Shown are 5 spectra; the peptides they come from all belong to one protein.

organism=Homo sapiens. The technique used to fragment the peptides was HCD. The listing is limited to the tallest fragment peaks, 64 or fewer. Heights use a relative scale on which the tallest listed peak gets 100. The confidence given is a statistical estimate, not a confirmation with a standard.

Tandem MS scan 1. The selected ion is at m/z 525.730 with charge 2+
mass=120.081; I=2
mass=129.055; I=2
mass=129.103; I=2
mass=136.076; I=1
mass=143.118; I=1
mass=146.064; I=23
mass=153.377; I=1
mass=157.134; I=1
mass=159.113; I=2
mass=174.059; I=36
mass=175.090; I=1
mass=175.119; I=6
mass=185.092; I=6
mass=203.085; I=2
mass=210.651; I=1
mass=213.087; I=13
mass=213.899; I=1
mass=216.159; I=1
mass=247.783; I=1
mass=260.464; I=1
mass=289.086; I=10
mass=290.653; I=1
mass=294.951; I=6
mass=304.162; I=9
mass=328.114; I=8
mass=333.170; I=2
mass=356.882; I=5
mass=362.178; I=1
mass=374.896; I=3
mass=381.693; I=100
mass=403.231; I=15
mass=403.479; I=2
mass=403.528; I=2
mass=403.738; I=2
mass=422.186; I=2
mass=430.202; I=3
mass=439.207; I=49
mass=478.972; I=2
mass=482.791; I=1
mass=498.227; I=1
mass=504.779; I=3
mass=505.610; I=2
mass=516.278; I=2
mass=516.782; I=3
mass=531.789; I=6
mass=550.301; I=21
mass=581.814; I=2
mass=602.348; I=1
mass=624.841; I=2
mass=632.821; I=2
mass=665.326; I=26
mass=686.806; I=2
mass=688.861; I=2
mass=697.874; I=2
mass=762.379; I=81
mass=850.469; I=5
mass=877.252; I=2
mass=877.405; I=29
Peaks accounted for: 175.12: y1 +R, 304.16: y2 +E, 403.23: y3 +V, 550.30: y4 +F, 665.33: y5 +D, 333.17: y5^2+, 762.38: y6 +P, 381.69: y6^2+, 877.41: y7 +D, 439.21: y7^2+, 174.06: b1 +[+42.0106]-M, 289.09: b2 +D, 430.20: y7-H2O^2+, 146.06: a1, 185.09: internal DP-CO, 213.09: internal DP, 328.11: internal DPD, 120.08: immonium F
Assignment: [+42.0106]-MDPDFVER (0.99)

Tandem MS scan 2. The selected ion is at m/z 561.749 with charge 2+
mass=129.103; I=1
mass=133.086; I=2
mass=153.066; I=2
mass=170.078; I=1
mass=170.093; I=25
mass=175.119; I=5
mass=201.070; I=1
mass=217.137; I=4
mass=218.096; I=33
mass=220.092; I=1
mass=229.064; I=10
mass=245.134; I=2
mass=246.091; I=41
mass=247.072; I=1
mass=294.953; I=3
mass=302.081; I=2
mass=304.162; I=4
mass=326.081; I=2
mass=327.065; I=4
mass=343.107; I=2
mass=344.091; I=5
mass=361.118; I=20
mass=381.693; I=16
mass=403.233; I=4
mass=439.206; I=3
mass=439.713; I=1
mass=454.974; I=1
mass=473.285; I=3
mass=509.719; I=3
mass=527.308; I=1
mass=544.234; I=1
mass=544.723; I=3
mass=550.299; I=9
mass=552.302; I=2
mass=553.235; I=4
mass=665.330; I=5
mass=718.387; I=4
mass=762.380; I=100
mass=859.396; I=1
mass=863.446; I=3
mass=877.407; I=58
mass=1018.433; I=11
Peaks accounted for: 175.12: y1 +R, 304.16: y2 +E, 403.23: y3 +V, 550.30: y4 +F, 665.33: y5 +D, 762.38: y6 +P, 381.69: y6^2+, 877.41: y7 +D, 439.21: y7^2+, 246.09: b2 +NM, 361.12: b3 +D, 859.40: y7-H2O, 229.06: b2-NH3, 343.11: b3-H2O, 344.09: b3-NH3, 218.10: a2, 553.24: p-NH3^2+
Assignment: NMDPDFVER (0.99)

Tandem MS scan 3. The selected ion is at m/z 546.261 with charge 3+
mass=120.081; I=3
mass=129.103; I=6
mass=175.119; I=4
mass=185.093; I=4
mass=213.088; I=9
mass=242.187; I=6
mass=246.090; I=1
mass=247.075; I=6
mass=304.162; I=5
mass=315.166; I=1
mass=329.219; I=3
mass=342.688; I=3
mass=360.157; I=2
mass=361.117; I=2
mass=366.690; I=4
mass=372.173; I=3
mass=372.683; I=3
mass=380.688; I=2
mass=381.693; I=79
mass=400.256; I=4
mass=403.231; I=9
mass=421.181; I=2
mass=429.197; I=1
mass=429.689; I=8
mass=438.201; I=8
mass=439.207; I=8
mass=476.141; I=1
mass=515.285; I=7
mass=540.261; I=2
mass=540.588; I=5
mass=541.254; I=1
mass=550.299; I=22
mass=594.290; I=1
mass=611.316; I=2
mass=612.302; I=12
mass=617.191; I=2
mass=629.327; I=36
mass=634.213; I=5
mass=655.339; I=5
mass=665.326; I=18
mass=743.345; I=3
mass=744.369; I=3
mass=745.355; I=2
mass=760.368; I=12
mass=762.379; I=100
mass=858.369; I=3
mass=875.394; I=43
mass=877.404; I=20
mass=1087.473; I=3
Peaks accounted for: 175.12: y1 +R, 304.16: y2 +E, 403.23: y3 +V, 550.30: y4 +F, 665.33: y5 +D, 762.38: y6 +P, 381.69: y6^2+, 877.40: y7 +D, 439.21: y7^2+, 242.19: b2 +KL, 329.22: b3 +S, 400.26: b4 +A, 515.29: b5 +D, 629.33: b6 +N, 315.17: b6^2+, 760.37: b7 +M, 380.69: b7^2+, 875.39: b8 +D, 438.20: b8^2+, 1087.47: b10 +PD, 744.37: y6-H2O, 745.36: y6-NH3, 611.32: b6-H2O, 612.30: b6-NH3, 743.35: b7-NH3, 372.17: b7-NH3^2+, 858.37: b8-NH3, 429.20: b8-H2O^2+, 429.69: b8-NH3^2+, 540.26: p-H2O^3+, 540.59: p-NH3^3+, 185.09: internal DP-CO, 213.09: internal DP, 246.09: internal NM, 247.08: internal MD, 360.16: internal PDF, 361.12: internal DNM, 120.08: immonium F
Assignment: KLSADNMDPDFVER (0.99)

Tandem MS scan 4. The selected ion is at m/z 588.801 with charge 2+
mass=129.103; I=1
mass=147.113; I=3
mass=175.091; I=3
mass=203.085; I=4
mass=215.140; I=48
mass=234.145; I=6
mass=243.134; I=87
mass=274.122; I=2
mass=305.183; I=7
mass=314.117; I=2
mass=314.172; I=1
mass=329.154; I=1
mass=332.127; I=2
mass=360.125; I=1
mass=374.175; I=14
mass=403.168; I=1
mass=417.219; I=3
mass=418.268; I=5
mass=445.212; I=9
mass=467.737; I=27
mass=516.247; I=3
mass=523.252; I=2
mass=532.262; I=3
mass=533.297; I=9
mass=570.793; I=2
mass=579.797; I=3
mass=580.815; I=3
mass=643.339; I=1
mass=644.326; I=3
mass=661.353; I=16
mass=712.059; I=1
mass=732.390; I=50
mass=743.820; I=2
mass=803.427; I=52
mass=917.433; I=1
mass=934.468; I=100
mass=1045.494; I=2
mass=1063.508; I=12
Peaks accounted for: 147.11: y1 +K, 234.15: y2 +S, 305.18: y3 +A, 418.27: y4 +L, 533.30: y5 +D, 661.35: y6 +Q, 732.39: y7 +A, 803.43: y8 +A, 934.47: y9 +M, 467.74: y9^2+, 1063.51: y10 +E, 532.26: y10^2+, 243.13: b2 +LE, 374.18: b3 +M, 445.21: b4 +A, 516.25: b5 +A, 129.10: y1-H2O, 643.34: y6-H2O, 644.33: y6-NH3, 917.43: y9-NH3, 1045.49: y10-H2O, 523.25: y10-H2O^2+, 215.14: a2, 417.22: a4, 579.80: p-H2O^2+, 175.09: internal MA-CO, 203.09: internal MA, 274.12: internal MAA, 314.12: internal EMA-H2O, 332.13: internal EMA, 403.17: internal EMAA
Assignment: LEMAAQDLASK (0.99)

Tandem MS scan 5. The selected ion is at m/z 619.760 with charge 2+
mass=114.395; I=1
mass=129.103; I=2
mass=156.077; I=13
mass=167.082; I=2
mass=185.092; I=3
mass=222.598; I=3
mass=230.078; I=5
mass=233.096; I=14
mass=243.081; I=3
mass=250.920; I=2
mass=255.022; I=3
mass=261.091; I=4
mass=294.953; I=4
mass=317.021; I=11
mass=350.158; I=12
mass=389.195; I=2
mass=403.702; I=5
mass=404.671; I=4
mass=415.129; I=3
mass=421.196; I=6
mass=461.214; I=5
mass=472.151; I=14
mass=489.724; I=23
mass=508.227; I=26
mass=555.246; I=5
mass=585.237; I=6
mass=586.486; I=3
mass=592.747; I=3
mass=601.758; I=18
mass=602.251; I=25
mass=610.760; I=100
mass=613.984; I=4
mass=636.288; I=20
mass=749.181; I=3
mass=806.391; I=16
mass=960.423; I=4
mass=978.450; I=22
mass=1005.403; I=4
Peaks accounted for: 156.08: y1 +H, 350.16: y3 +GH, 421.20: y4 +A, 508.23: y5 +S, 636.29: y6 +Q, 806.39: y8 +GL, 403.70: y8^2+, 461.21: y9^2+ +D, 978.45: y10 +G, 489.72: y10^2+, 555.25: y11^2+ +M, 261.09: b2 +EM, 960.42: y10-H2O, 243.08: b2-H2O, 415.13: b4-H2O, 472.15: b5-H2O, 585.24: b6-H2O, 233.10: a2, 610.76: p-H2O^2+, 230.08: internal GDG
Assignment: EMGDGLQSAGHH (0.90)

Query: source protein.
Sorting nexin-4 (SNX4, O95219).

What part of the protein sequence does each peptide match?
KLSADNMDPDFVER (140-153), NMDPDFVER (145-153), MDPDFVER (146-153), EMGDGLQSAGHH (271-282), LEMAAQDLASK (328-338).

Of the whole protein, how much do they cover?
Coverage = 37/450 residues = 8%.